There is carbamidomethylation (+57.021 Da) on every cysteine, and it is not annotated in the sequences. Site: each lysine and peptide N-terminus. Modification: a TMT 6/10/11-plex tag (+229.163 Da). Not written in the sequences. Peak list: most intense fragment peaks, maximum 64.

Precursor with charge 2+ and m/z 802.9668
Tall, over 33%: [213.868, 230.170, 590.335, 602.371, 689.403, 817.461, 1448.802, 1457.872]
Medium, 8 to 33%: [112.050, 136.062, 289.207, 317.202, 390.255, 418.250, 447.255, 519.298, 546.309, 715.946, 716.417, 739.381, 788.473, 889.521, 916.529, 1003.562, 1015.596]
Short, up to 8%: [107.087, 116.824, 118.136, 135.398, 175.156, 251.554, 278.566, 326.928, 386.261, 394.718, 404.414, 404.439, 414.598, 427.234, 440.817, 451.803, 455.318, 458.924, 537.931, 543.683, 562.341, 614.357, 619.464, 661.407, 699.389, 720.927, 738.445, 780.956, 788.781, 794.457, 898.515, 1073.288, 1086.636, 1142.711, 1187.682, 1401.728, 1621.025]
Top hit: STTAVVTNPKE
Conf.: 99%
Competing matches: -
Mods: only the fixed ones
Chemical formula: C64[13C]8H123N15[15N]2O23
Mass error: +0.2 ppm
Matched intensity: 61%
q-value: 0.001
Protein: Transthyretin (TTR, P02766)
Protein positions: 137-147
Measured neutral mass: 1603.919 Da
Specificity: one end was not made by the enzyme
Interpreted peaks:
* 602.371 = y3 +PKE
* 716.417 = y4 +N
* 817.461 = y5 +T
* 916.529 = y6 +V
* 1015.596 = y7 +V
* 1086.636 = y8 +A
* 1187.682 = y9 +T
* 317.202 = b1 +S
* 418.250 = b2 +T
* 519.298 = b3 +T
* 590.335 = b4 +A
* 689.403 = b5 +V
* 788.473 = b6 +V
* 889.521 = b7 +T
* 1003.562 = b8 +N
* 1457.872 = b10 +PK
* 699.389 = y4-NH3
* 898.515 = y6-H2O
* 720.927 = b10-NH3 2+
* 289.207 = a1
* 390.255 = a2
* 562.341 = a4
* 661.407 = a5
* 794.457 = parent-NH3 2+
* 455.318 = int(PK)
* 230.170 = cleaved tag

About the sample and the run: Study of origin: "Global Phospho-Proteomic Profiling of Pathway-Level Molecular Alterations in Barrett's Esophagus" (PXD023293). Derived from Homo sapiens. Sample conditions: material: esophageal biopsy; multiplexed: Barrett's esophagus, paired adjacent normal and non-Barrett's control biopsies. The protein sample was treated with trypsin for digestion. Recorded on Q Exactive HF-X. Processing: isotope clusters collapsed and converted to charge 1; other peaks left as measured.